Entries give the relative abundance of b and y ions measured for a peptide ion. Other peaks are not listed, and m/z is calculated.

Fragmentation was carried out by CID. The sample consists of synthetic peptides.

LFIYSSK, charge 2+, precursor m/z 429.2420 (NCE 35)
147.113 2 y(1)
234.145 51 y(2)
261.160 416 b(2)
299.166 4 y(5)++
321.177 25 y(3)
372.700 10 y(6)++
374.244 66 b(3)
484.240 175 y(4)
537.307 8 b(4)
597.324 999 y(5)
624.339 2 b(5)
711.371 2 b(6)
744.393 72 y(6)

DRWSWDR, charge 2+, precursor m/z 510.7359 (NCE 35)
175.119 120 y(1)
272.135 28 b(2)
273.127 14 b(4)++
290.146 9 y(2)
375.172 1 y(5)++
423.680 8 b(6)++
453.222 999 y(6)++
458.215 10 b(3)
476.225 19 y(3)
545.247 18 b(4)
563.257 47 y(4)
731.326 92 b(5)
749.337 120 y(5)
846.353 264 b(6)

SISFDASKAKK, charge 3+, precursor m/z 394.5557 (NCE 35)
138.108 1 y(2)++
147.113 14 y(1)
201.123 321 b(2)
237.674 1 y(4)++
275.208 2 y(2)
281.190 3 y(5)++
288.155 17 b(3)
316.708 43 y(6)++
346.245 5 y(3)
374.222 19 y(7)++
418.711 5 b(8)++
435.224 2 b(4)
447.756 73 y(8)++
454.230 3 b(9)++
474.340 3 y(4)
491.272 999 y(9)++
518.277 20 b(10)++
547.814 25 y(10)++
550.251 4 b(5)
561.372 2 y(5)
621.288 1 b(6)
632.409 6 y(6)
708.320 1 b(7)
747.436 5 y(7)
836.415 10 b(8)
894.504 1 y(8)
907.452 2 b(9)

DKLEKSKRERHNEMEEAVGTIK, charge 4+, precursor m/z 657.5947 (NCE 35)
234.466 5 b(6)+++
244.129 67 b(2)
259.171 19 y(5)++
260.197 41 y(2)
277.164 1 b(7)+++
329.198 8 b(8)+++
351.195 4 b(6)++
357.213 48 b(3)
359.211 5 y(7)++
361.245 12 y(3)
372.212 7 b(9)+++
415.243 3 b(7)++
418.266 79 y(4)
424.246 11 b(10)+++
453.219 1 y(12)+++
486.256 56 b(4)
489.252 31 y(9)++
493.293 14 b(8)++
505.252 5 y(13)+++
507.946 18 b(12)+++
517.334 63 y(5)
548.267 6 y(14)+++
550.961 146 b(13)+++
557.814 53 b(9)++
588.372 184 y(6)
594.641 130 b(14)+++
600.300 74 y(15)+++
610.795 19 y(11)++
614.351 23 b(5)
635.865 45 b(10)++
637.655 160 b(15)+++
672.009 102 y(17)+++
679.324 65 y(12)++
680.669 118 b(16)+++
701.383 14 b(6)
704.394 445 b(11)++
714.708 508 y(18)+++
717.414 171 y(7)
737.371 161 b(18)+++
756.378 150 b(19)+++
757.722 999 y(19)+++
761.416 33 b(12)++
790.061 642 b(20)+++
821.896 207 y(14)++
825.937 60 b(13)++
827.755 160 b(21)+++
829.478 35 b(7)
838.115 14 y(21)+++
846.457 90 y(8)
891.457 36 b(14)++
899.947 58 y(15)++
955.979 70 b(15)++
963.994 7 y(16)++
977.497 75 y(9)
985.579 14 b(8)
1007.510 14 y(17)++
1020.500 44 b(16)++
1056.019 155 b(17)++
1071.558 7 y(18)++
1105.553 81 b(18)++
1106.540 43 y(10)
1114.621 5 b(9)
1134.063 42 b(19)++
1136.079 6 y(19)++
1184.587 32 b(20)++
1220.583 7 y(11)
1270.723 1 b(10)
1357.642 2 y(12)

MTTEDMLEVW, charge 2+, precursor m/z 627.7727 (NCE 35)
205.097 750 y(1)
233.095 83 b(2)
304.166 30 y(2)
334.143 525 b(3)
433.208 71 y(3)
463.186 999 b(4)
546.292 307 y(4)
578.213 96 b(5)
677.333 546 y(5)
709.253 78 b(6)
792.360 391 y(6)
822.337 35 b(7)
921.402 763 y(7)
951.380 4 b(8)
1022.450 20 y(8)
1050.448 441 b(9)
1123.498 3 y(9)

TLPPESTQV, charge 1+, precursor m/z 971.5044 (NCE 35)
347.193 1 y(3)
409.245 1 b(4)
434.225 1 y(4)
538.287 4 b(5)
563.267 1 y(5)
625.319 9 b(6)
660.320 11 y(6)
726.367 24 b(7)
757.373 999 y(7)
854.425 60 b(8)
870.457 2 y(8)

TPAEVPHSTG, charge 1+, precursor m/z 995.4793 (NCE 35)
399.187 22 b(4)
401.178 40 y(4)
498.231 999 y(5)
498.256 999 b(5)
595.309 12 b(6)
597.299 133 y(6)
726.342 95 y(7)
732.367 78 b(7)
797.379 165 y(8)
819.400 196 b(8)
894.432 27 y(9)
920.447 185 b(9)

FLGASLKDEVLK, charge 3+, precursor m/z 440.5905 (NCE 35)
147.113 4 y(1)
260.197 6 y(2)
261.160 87 b(2)
318.181 2 b(3)
359.218 5 b(7)++
359.265 5 y(3)
366.219 4 y(6)++
389.218 2 b(4)
466.277 10 y(8)++
476.250 2 b(5)
481.253 1 b(9)++
488.308 3 y(4)
501.795 3 y(9)++
530.306 999 y(10)++
530.787 999 b(10)++
586.848 80 y(11)++
587.329 56 b(11)++
589.334 1 b(6)
603.335 8 y(5)
717.429 1 b(7)
731.430 2 y(6)
844.514 1 y(7)
931.546 1 y(8)
961.499 1 b(9)
1060.567 2 b(10)

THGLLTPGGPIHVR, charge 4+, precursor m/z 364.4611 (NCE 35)
120.061 1 b(2)++
137.754 1 y(3)+++
175.119 5 y(1)
205.113 1 b(4)++
206.127 15 y(3)++
239.114 15 b(2)
261.655 4 b(5)++
262.669 2 y(4)++
274.187 21 y(2)
278.164 999 y(8)+++
296.135 3 b(3)
311.847 402 y(9)+++
312.179 402 b(6)++
339.706 14 y(6)++
349.542 2 y(10)+++
368.217 41 y(7)++
394.552 7 b(12)+++
406.244 1 y(12)+++
409.219 31 b(4)
411.246 30 y(3)
416.743 859 y(8)++
466.253 3 b(10)++
467.267 19 y(9)++
522.303 43 b(5)
524.330 7 y(4)
580.351 4 y(11)++
591.325 1 b(12)++
608.862 1 y(12)++
621.383 1 y(5)
623.351 189 b(6)
677.391 1 y(13)++
678.405 1 y(6)
735.426 1 y(7)
777.425 1 b(8)
832.479 1 y(8)

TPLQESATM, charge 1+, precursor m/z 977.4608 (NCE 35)
312.192 42 b(3)
322.143 24 y(3)
409.175 27 y(4)
440.250 402 b(4)
538.218 46 y(5)
569.293 699 b(5)
656.325 371 b(6)
666.276 298 y(6)
727.362 999 b(7)
779.360 117 y(7)
828.410 957 b(8)
876.413 77 y(8)

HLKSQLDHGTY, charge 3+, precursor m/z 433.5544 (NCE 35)
182.081 301 y(1)
239.108 1 y(4)++
251.150 151 b(2)
283.129 126 y(2)
297.672 4 b(5)++
353.164 28 y(6)++
354.214 15 b(6)++
379.245 109 b(3)
411.727 182 b(7)++
417.193 13 y(7)++
466.277 65 b(4)
477.209 26 y(4)
480.257 392 b(8)++
508.767 432 b(9)++
524.757 13 y(9)++
559.291 999 b(10)++
581.299 134 y(10)++
592.236 23 y(5)
594.336 16 b(5)
705.320 30 y(6)
707.420 7 b(6)
822.447 24 b(7)
833.379 1 y(7)
920.411 5 y(8)

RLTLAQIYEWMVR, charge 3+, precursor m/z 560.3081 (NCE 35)
175.119 170 y(1)
186.124 7 b(3)++
203.118 14 y(3)++
270.192 48 b(2)
274.187 391 y(2)
278.184 51 b(5)++
296.157 32 y(4)++
342.214 297 b(6)++
360.679 110 y(5)++
371.240 30 b(3)
398.756 710 b(7)++
405.228 330 y(3)
442.210 659 y(6)++
480.287 999 b(8)++
484.324 173 b(4)
498.752 220 y(7)++
544.809 767 b(9)++
555.361 102 b(5)
591.307 805 y(4)
598.300 34 y(9)++
637.848 476 b(10)++
683.420 715 b(6)
703.368 687 b(11)++
705.366 157 y(11)++
720.350 895 y(5)
752.903 259 b(12)++
796.504 561 b(7)
883.413 803 y(6)
959.567 60 b(8)
996.497 169 y(7)
1088.610 62 b(9)
1124.556 2 y(8)
1274.689 10 b(10)